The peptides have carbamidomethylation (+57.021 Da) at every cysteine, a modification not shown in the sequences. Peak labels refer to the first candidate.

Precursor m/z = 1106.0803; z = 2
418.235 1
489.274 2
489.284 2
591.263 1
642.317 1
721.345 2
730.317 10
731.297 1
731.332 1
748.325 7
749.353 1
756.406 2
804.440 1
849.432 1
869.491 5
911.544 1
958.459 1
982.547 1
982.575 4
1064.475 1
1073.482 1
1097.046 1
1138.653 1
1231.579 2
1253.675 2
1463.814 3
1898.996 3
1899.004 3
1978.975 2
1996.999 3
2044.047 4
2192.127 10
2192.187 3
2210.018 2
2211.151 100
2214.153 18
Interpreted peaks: 418.235 [y4], 489.274 [y5 +A], 756.406 [y8 +N[Ammonia-loss]AV], 869.491 [y9 +I], 982.575 [y10 +L], 1138.653 [y12 +GV], 1253.675 [y13 +D], 1463.814 [y15 +PI], 1996.999 [y20], 748.325 [b7], 958.459 [b9 +PI], 1073.482 [b10 +D], 1978.975 [y20-18], 730.317 [b7-18], 731.297 [b7-17]
Suggested sequence: ITCTNGTPIDGVLIN[Ammonia-loss]AVASVGR (prob. 40%); alternatively anything else (prob. 60%)
Observed mass: 2210.146 Da

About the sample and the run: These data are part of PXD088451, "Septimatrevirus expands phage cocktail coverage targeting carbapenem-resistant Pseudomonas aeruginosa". enzyme=trypsin. Acquisition was done on timsTOF HT.